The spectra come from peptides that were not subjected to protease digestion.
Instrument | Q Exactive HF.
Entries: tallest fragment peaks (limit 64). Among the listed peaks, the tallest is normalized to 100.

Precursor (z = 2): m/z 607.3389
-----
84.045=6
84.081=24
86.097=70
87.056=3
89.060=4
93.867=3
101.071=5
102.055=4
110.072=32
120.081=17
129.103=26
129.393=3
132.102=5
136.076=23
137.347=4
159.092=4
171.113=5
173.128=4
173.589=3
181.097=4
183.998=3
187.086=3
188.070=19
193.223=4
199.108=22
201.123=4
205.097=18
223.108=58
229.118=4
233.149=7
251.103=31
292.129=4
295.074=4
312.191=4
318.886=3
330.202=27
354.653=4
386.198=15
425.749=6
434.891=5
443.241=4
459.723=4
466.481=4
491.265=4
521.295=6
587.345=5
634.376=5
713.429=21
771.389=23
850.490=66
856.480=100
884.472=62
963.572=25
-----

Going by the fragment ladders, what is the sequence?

The neutral mass is 1212.663 Da for the 2+ precursor at m/z 607.3389.

y ladder from the C-terminus, baseline water + proton = 19.018:
y1 132.102: +113.084 = L/I
y2 233.149: +101.047 = T
y3 330.202: +97.053 = P
y 713.429: +383.227 = a stretch of undetermined residues
y 850.490: +137.061 = H
y 963.572: +113.082 = L/I
Spacing between the final y ion and MH+: 250.10 = a gap, perhaps S + Y

b series from the N-terminal end, starting value H+ (1.007):
b2 251.103: +250.096 = a gap, perhaps C + F, or S + Y
b 771.389: +520.286 = a stretch of undetermined residues
b 884.472: +113.083 = L/I
From: last b ion; to: whole peptide (MH+ - H2O); difference: 311.19 = a stretch of undetermined residues

b 771.389 plus y 713.429 differs from the neutral mass plus two protons by 270.14 = a gap, perhaps N + R

That gives [250.096 Da]LH[270.14 Da]LPTL; these steps do not settle the rest. Leu and Ile weigh the same, so both are written L.

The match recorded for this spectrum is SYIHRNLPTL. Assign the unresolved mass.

Gap 250.096 -> SY (250.095)
Gap 270.14 -> RN (270.144)
Its calculated mass is 1212.662 Da, and the precursor gives 1212.663.

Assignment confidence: confident
Explained peaks:
86.097	imm L/I
87.056	imm N
110.072	imm H
132.102	y1+
136.076	imm Y
171.113	internal PT-CO
181.097	internal PT-H2O
199.108	internal PT
223.108	a2+
233.149	y2+
251.103	b2+
312.191	y3-H2O+
330.202	y3+
386.198	b6++
425.749	y7++
491.265	b8++
521.295	internal IHRN
713.429	y6+
771.389	b6+
850.490	y7+
856.480	a7+
884.472	b7+
963.572	y8+